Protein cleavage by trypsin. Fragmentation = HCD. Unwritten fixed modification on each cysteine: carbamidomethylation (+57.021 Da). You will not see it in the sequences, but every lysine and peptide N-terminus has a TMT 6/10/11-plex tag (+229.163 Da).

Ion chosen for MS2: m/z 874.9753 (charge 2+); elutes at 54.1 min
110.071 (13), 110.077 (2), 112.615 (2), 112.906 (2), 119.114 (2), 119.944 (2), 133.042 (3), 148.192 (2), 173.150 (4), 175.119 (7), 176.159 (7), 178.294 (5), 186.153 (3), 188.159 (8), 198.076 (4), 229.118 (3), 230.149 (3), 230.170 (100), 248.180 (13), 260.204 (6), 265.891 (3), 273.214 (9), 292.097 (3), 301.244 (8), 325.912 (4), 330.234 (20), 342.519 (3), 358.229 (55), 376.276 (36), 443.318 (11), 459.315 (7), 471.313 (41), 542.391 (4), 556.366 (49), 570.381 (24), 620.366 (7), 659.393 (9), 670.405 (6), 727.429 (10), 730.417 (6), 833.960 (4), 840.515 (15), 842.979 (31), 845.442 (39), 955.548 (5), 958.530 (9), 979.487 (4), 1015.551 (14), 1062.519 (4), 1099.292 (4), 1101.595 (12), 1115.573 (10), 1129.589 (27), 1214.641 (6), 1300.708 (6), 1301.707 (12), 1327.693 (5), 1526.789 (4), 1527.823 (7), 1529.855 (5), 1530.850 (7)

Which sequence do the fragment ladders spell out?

A neutral mass of 1747.936 Da follows from the precursor at m/z 874.9753 with charge 2+.

Beginning at a proton (1.007), read the b ions from the N-terminus:
b1 358.229: +357.222 = Q with the terminal +229.16
b2 471.313: +113.084 = L/I
b3 570.381: +99.068 = V
b4 730.417: +160.036 = C(+57.02)
b5 845.442: +115.025 = D
b6 958.530: +113.088 = L/I
b7 1015.551: +57.021 = G
b8 1129.589: +114.038 = N
From the final b ion to the whole peptide (MH+ minus water): 601.34 = a stretch of undetermined residues

Combined: QLVCDLGN(601.34 Da). These steps give only the mass of each gap. Leu and Ile weigh the same, so both are written L.

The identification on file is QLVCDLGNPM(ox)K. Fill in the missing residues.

Gap 601.34 -> PM(ox)K(tmt) (601.346)
Total: 1747.937 Da calculated, 1747.936 Da from the precursor.

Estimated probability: 0.99
Annotated peaks:
230.170	whole tag
358.229	b1
556.366	y3-CH4SO
471.313	b2
845.442	b5
376.276	y1
842.979	precursor-CH4SO^2
1129.589	b8
570.381	b3
330.234	a1
840.515	y6-CH4SO
1015.551	b7
1101.595	a8
443.318	a2
727.429	y5-CH4SO
1115.573	y8-CH4SO
958.530	b6
459.315	y2-CH4SO
620.366	y3
730.417	b4
1214.641	y9-CH4SO
955.548	y7-CH4SO
542.391	a3
133.042	immonium C(cam)